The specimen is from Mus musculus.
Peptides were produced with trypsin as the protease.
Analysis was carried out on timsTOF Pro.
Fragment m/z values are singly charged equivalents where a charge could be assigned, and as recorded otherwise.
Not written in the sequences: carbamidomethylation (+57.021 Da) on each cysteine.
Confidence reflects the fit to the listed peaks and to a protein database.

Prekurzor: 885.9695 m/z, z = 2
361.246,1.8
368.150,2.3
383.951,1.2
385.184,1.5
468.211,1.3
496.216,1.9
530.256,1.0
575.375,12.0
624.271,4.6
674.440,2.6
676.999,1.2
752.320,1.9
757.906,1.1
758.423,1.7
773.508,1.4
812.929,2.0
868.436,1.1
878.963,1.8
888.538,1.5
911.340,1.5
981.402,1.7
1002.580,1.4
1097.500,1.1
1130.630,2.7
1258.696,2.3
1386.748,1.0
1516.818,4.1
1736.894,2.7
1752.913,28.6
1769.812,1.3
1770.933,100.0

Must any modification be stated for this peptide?
Yes. Present: hydroxyisobutyrylation on K11.

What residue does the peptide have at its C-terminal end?
K = lysine.

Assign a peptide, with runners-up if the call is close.
QQQQQQNDVVK(+86.04)LTK
Confidence: very likely, 90%
Not ruled out: none close

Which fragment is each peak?
| m/z | ion |
|---|---|
| 361.246 | y_3 +LTK |
| 575.375 | y_4 +K(+86.04) |
| 674.440 | y_5 +V |
| 773.508 | y_6 +V |
| 888.538 | y_7 +D |
| 1002.580 | y_8 +N |
| 1130.630 | y_9 +Q |
| 1258.696 | y_10 +Q |
| 1386.748 | y_11 +Q |
| 757.906 | y_12 2+ +Q |
| 385.184 | b_3 +QQQ |
| 1097.500 | b_9 |
| 812.929 | b_13 2+ |
| 368.150 | b_3-NH3 |
| 496.216 | b_4-NH3 |
| 624.271 | b_5-NH3 |
| 752.320 | b_6-NH3 |
| 981.402 | b_8-NH3 |
| 1770.933 | precursor |

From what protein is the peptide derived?
Ras-related protein Rab-35 (Rab35, Q6PHN9), residues 179 to 192.

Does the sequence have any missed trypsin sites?
It has none.

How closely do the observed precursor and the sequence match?
The error is -1.5 ppm, given a calculated m/z of 885.9709.

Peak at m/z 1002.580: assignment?
The peak at m/z 1002.580 is assigned to y_8, which represents the last 8 residues (NDVVKLTK), charge 1+.